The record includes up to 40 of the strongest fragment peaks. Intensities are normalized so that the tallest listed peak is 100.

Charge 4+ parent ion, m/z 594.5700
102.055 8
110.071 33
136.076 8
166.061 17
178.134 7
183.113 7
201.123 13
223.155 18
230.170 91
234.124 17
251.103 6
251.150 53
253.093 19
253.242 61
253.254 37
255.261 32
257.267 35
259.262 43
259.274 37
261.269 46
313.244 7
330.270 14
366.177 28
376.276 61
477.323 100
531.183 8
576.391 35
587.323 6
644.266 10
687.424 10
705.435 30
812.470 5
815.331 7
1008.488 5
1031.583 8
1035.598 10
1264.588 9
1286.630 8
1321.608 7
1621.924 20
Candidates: {"LHDYDGNNK(tmt)LDGVEVTK(tmt)": "99%"}
Mods: a TMT 6/10/11-plex tag on K9 and a TMT 6/10/11-plex tag on K17
Formula: C98[13C]8H169N25[15N]2O34
Precursor error: -1.1 ppm
Matched intensity: 56%
Bond coverage: 9 of 16
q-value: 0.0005
Observed mass: 2374.251 Da
Order not shown by the fragments: L1-H2, Y4-D5, G6-N7, N8-K9, L10-V13
Fragment matches: 102.055 -> immonium E | 110.071 -> immonium H | 136.076 -> immonium Y | 183.113 -> int(VT-H2O) | 201.123 -> int(VT) | 223.155 -> a2 | 230.170 -> tag ion | 251.150 -> b2 | 253.093 -> int(HD) | 366.177 -> b3 | 376.276 -> y1 | 477.323 -> y2 | 531.183 -> int(HDYD) | 576.391 -> y3 | 644.266 -> b5 | 687.424 -> y4-H2O | 705.435 -> y4 | 815.331 -> b7 | 1286.630 -> b9

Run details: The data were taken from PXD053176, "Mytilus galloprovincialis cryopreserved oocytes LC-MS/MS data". Biological source: Mytilus galloprovincialis. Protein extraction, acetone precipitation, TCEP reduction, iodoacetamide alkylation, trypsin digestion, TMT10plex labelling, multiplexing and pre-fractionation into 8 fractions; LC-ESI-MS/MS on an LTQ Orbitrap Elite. Sample conditions: material: oocytes; multiplexed conditions: seawater control, DMSO 1.5 M, ethylene glycol 1.5 M, each cryoprotectant with flash freezing or monitored slow freezing; fraction: 3. The digestion used trypsin. What were the spectra measured on? LTQ Orbitrap Elite.